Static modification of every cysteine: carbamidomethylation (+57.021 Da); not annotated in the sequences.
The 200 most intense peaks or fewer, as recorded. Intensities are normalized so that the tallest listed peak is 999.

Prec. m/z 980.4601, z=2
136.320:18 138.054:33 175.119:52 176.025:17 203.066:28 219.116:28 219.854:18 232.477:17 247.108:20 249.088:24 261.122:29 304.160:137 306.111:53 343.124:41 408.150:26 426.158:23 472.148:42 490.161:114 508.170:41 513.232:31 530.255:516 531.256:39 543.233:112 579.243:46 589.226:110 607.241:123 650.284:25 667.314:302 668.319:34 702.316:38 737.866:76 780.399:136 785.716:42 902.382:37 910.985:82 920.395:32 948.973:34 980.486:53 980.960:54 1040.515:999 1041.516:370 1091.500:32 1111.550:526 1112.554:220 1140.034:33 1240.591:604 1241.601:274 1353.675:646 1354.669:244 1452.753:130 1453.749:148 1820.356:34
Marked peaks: y1 175.119, y2 304.160, y4 530.255, y5 667.314, y6 780.399, y8 1040.515, y9 1111.550, y10 1240.591, y11 1353.675, y12 1452.753, b2 203.066, b5 508.170, b6 607.241, b9 920.395, y4-NH3 513.232, y5-NH3 650.284, b4-H2O 343.124, b5-H2O 490.161, b6-H2O 589.226, b7-H2O 702.316, b9-H2O 902.382, a6 579.243, TM[+15.9949] internal 249.088, PY internal 261.122, GTM[+15.9949] internal 306.111, y4 13C 531.256, y5 13C 668.319, y8 13C 1041.516, y9 13C 1112.554, y10 13C 1241.601, y11 13C 1354.669, y12 13C 1453.749
Possible peptides:
- SDGTM[+15.9949]VLEAPYLHPEER: very high, 99%
Mods: oxidation on M5; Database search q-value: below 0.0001; Organism: Mytilus edulis; Precursor neutral mass: 1958.906 Da; Residues whose order the peaks leave open: S1-D2, G3-M5, P10-Y11, P14-E15

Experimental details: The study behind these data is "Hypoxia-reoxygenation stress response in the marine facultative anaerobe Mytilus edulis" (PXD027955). The sample under study is from Mytilus edulis. Sample conditions: material: digestive gland mitochondria; extract: phosphoprotein enrichment; treatment: normoxic control. Digestion was done with trypsin. Measured on Q Exactive.